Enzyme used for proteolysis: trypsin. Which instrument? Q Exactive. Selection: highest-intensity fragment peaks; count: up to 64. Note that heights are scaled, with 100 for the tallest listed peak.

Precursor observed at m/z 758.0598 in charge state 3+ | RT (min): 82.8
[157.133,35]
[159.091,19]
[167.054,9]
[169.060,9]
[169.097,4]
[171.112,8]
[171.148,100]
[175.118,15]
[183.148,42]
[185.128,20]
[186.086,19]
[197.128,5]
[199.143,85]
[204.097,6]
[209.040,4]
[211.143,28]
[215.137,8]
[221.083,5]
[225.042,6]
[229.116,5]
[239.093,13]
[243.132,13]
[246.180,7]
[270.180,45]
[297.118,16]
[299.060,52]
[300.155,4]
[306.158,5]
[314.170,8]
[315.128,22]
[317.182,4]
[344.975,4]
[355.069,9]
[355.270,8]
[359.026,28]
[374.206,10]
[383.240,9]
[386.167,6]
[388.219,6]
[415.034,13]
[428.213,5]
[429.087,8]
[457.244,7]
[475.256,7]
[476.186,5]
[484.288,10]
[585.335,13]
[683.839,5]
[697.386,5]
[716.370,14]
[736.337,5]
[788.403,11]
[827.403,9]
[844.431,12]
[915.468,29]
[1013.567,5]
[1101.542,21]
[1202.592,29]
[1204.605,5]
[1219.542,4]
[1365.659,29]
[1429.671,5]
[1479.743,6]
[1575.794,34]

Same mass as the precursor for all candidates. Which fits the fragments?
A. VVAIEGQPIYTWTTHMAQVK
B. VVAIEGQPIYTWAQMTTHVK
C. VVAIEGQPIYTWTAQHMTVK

Selected: B, VVAIEGQPIYTWAQMTTHVK. How many b and y ions does each candidate match? 10 for A, 15 for B and 10 for C.

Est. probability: 99%
Assigned peaks:
a(2)	171.148
b(2)	199.143
b(3)	270.180
int(PI-CO)	183.148
int(AI-CO)	157.133
y(13)	1575.794
y(8)	915.468
y(11)	1365.659
y(10)	1202.592
int(PI)	211.143
int(EGQ)	315.128
y(9)	1101.542
int(AI)	185.128
int(GQ)	186.086
imm W	159.091
int(EGQ-H2O)	297.118
y(6)	716.370
int(IE)	243.132
y(5)	585.335
y(7)	844.431
y(13) 2+	788.403
y(4)	484.288
int(PIY)	374.206
y(7)-NH3	827.403
y(3)	383.240
int(AIE)	314.170
int(VA)	171.112
int(IE-CO)	215.137
int(PIYT)	475.256
y(2)	246.180
int(IEGQ)	428.213
b(7)	697.386
int(IEG)	300.155